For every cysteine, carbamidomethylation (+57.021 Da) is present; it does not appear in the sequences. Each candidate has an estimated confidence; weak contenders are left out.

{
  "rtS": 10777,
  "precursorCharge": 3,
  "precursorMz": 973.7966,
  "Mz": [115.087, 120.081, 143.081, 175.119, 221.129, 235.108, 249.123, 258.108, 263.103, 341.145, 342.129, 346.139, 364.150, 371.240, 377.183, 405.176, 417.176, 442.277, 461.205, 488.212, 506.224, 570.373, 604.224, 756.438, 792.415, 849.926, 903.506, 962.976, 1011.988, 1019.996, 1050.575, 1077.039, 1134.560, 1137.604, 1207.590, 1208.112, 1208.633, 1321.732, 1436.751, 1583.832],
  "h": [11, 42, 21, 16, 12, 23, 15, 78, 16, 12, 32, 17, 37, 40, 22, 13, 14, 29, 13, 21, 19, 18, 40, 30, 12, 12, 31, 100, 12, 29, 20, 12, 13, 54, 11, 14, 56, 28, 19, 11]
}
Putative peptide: AADFTFDLNPEDFDIASFFGEKAPVR 0.99
Modifications: none; Elemental formula: C135H191N31O42; Precursor error: -2.8 ppm; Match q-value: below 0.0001; Source protein: Pyruvate carboxyltransferase domain-containing protein (DPMN_042806, A0A9D4CZA3); Protein positions: 337-362; Measured neutral mass: 2918.368 Da; Residues whose order the peaks leave open: F6-L8, P10-E11, G20-E21, P24-V25
What each peak is: y17²⁺ = 962.976, b3 = 258.108, y11 = 1208.633, y10 = 1137.604, imm. F = 120.081, internal-PEDFD = 604.224, y3 = 371.240, internal-DFT = 364.150, internal-PED = 342.129, y8 = 903.506, y7 = 756.438, y18²⁺ = 1019.996, y4 = 442.277, y12 = 1321.732, internal-SF = 235.108, a4 = 377.183, b2 = 143.081, b5-H2O = 488.212, y9 = 1050.575, y13 = 1436.751, b5 = 506.224, y5 = 570.373, internal-DFT-H2O = 346.139, internal-DF = 263.103, y1 = 175.119, internal-FT = 249.123, b4 = 405.176, internal-NPE = 341.145, y14²⁺ = 792.415, internal-FT-CO = 221.129, y15²⁺ = 849.926, y14 = 1583.832, a2 = 115.087, y21²⁺ = 1207.590

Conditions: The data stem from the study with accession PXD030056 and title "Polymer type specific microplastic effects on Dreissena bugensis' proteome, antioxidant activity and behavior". The analysed material came from Dreissena rostriformis bugensis. Recorded for this sample: material: digestive gland. The proteins were cleaved with trypsin. The data come from Q Exactive HF-X.